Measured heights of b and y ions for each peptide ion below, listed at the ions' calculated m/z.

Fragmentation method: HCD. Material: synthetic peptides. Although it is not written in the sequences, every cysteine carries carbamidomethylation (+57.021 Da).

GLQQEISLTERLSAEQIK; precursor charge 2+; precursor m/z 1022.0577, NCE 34
147.1128	260	y1
171.1128	240	b2
260.1969	280	y2
299.1714	440	b3
388.2554	130	y3
427.2299	160	b4
517.2980	90	y4
556.2725	310	b5
588.3351	120	y5
669.3566	90	b6
675.3672	80	y6
687.8830	50	y12 2+
744.4250	100	y13 2+
788.4512	40	y7
872.9756	130	y15 2+
937.0049	80	y16 2+
944.5524	160	y8
1073.5950	120	y9
1174.6426	350	y10
1255.6641	50	b11
1287.7267	210	y11
1368.7482	60	b12
1374.7587	999	y12
1455.7802	120	b13
1487.8428	509	y13
1616.8854	360	y14
1655.8599	260	b15
1744.9440	230	y15
1897.0026	60	b17

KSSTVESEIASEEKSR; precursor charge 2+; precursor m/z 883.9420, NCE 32
175.1190	210	y1
262.1510	210	y2
390.2459	158	y3
519.2885	158	y4
632.3250	210	b6
735.3632	315	y6
776.3785	421	y14 2+
806.4003	683	y7
819.8945	210	y15 2+
848.3996	315	b8
919.4843	421	y8
961.4836	158	b9
1048.5270	315	y9
1135.5590	789	y10
1264.6016	999	y11
1363.6699	315	y12
1464.7177	315	y13
1551.7496	210	y14
1638.7817	158	y15

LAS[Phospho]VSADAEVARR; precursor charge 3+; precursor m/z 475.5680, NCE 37
175.1190	280	y1
185.1284	90	b2
251.1664	110	y4 2+
315.6877	20	y5 2+
351.2063	999	y6 2+
352.1268	20	b3
402.2572	30	y3
408.7198	80	y7 2+
444.2383	140	y8 2+
487.7543	500	y9 2+
501.3256	70	y4
537.2885	140	y10 2+
630.3682	40	y5
701.4053	70	y6
816.4323	50	y7
887.4694	20	y8
974.5014	50	y9

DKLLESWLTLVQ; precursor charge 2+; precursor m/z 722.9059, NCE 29
147.0764	999	y1
244.1292	100	b2
246.1448	549	y2
357.2133	40	b3
359.2289	60	y3
436.7292	10	b7 2+
460.2766	70	y4
470.2973	80	b4
493.2713	20	b8 2+
543.7951	70	b9 2+
573.3607	70	y5
599.3399	80	b5
600.3372	40	b10 2+
649.8714	20	b11 2+
686.3719	40	b6
872.4512	130	b7
975.5146	20	y8
985.5353	110	b8
1086.5830	180	b9
1199.6670	280	b10
1298.7355	200	b11

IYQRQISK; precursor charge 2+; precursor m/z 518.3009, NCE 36
147.1128	559	y1
234.1448	729	y2
277.1547	50	b2
461.7589	569	y7 2+
561.3143	260	b4
689.3729	789	b5
759.4471	829	y6
802.4570	230	b6
889.4890	240	b7
922.5105	999	y7

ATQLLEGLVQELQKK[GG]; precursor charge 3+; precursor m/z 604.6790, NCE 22
173.0921	280	b2
261.1557	60	y1
301.1506	170	b3
315.7003	10	y4 2+
380.2216	20	y5 2+
389.2507	70	y2
414.2347	210	b4
444.2509	120	y6 2+
493.7851	100	y7 2+
517.3093	110	y3
527.3188	140	b5
550.3271	30	y8 2+
578.8379	260	y9 2+
630.3933	120	y4
643.3591	450	y10 2+
656.3614	80	b6
699.9012	819	y11 2+
713.3828	40	b7
756.4432	959	y12 2+
759.4359	160	y5
820.4725	999	y13 2+
826.4669	120	b8
870.9963	50	y14 2+
887.4945	160	y6
925.5353	40	b9
986.5629	40	y7
1053.5939	10	b10
1156.6685	20	y9
1182.6365	20	b11